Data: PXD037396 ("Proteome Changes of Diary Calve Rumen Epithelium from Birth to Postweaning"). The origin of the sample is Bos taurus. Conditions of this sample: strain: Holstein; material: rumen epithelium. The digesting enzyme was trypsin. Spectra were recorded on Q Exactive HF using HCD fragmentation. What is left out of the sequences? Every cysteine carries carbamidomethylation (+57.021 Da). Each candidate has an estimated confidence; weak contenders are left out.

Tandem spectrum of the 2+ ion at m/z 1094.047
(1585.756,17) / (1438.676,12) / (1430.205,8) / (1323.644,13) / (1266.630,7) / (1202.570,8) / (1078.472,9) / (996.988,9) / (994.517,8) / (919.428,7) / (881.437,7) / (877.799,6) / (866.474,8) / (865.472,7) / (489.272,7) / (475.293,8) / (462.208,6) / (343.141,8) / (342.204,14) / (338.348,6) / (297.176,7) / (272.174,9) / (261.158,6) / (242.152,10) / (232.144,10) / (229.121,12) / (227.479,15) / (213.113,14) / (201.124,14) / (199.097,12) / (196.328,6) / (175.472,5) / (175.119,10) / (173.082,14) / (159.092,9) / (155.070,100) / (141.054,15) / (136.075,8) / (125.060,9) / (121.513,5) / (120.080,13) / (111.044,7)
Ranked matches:
  DILFLFDGSANLMGQFTAAR (prob. 99%)
PTMs: none
Elemental formula: C99H151N25O29S
Calculated monoisotopic mass: 2186.0830 Da
Source protein: Collagen alpha-3(VI) chain (COL6A3, E1BB91)
Residues: 836-855
Precursor neutral mass: 2186.079 Da
Fragment assignments:
m/z 120.08: imm F
m/z 175.12: y1
m/z 201.12: a2
m/z 229.12: b2
m/z 342.20: b3
m/z 489.27: b4
m/z 881.44: y8
m/z 994.52: y9
m/z 1266.63: y12
m/z 1323.64: y13
m/z 1438.68: y14
m/z 1585.76: y15